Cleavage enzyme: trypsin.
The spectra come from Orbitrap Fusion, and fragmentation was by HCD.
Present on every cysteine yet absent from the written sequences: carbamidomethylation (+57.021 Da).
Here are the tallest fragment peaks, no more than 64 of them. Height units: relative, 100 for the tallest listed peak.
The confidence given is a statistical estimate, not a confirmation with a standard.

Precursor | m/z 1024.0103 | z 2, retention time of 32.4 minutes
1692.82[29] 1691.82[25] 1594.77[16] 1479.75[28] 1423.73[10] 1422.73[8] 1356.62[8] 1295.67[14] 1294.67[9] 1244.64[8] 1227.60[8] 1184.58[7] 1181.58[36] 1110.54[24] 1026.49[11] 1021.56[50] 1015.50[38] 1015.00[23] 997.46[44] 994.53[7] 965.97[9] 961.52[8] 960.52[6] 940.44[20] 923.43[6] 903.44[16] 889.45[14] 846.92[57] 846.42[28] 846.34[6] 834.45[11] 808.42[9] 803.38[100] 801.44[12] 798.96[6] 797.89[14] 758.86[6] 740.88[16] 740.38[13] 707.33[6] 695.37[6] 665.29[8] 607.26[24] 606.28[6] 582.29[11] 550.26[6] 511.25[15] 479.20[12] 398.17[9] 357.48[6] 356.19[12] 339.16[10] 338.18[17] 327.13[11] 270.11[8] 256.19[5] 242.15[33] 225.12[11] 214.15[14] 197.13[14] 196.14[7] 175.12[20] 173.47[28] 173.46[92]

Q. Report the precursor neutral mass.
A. It comes to 2046.006 Da, via (m/z − 1.00728) × 2.

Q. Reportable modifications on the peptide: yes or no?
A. Yes, it has deamidation on N5.

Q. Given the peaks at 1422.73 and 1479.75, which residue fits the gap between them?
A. The residue mass of glycine (G) is 57.02, which matches the gap of 57.02.

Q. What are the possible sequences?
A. QLNPN[Deamidated]GGAIALGHPVGASGCR
Estimated probability: 0.99

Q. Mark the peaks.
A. y1 175.12, int PV 197.13, a2 214.15, b2-NH3 225.12, b2 242.15, int PN[Deamidated]G 270.11, int NPN[Deamidated] 327.13, b3-H2O 338.18, b3-NH3 339.16, b3 356.19, int PN[Deamidated]GGA 398.17, y4 479.20, int PN[Deamidated]GGAI 511.25, b5-H2O 550.26, y12-H2O++ 582.29, y6 607.26, b7-NH3 665.29, y16++ 740.38, b16-NH3++ 740.88, y17++ 797.89, y8 803.38, y18++ 846.42, y19++ 903.44, y9 940.44, y10 997.46, p-H2O++ 1015.00, p-NH3++ 1015.50, y11 1110.54, y12 1181.58, b13-NH3 1227.60, b13 1244.64, y13 1294.67, y13 M+1 1295.67, y15 1422.73, b15-NH3 1423.73, y16 1479.75, y17 1594.77, y18 1691.82, y18 M+1 1692.82

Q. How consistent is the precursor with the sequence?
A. That is an error of -0.2 ppm, since the calculated m/z is 1024.0105.

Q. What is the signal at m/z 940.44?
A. It is y9 at m/z 940.44: the last 9 residues (HPVGASGCR), charge 1+.

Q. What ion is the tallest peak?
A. Ion: y8. m/z: 803.38. Corresponds to the last 8 residues (PVGASGCR), charge 1+.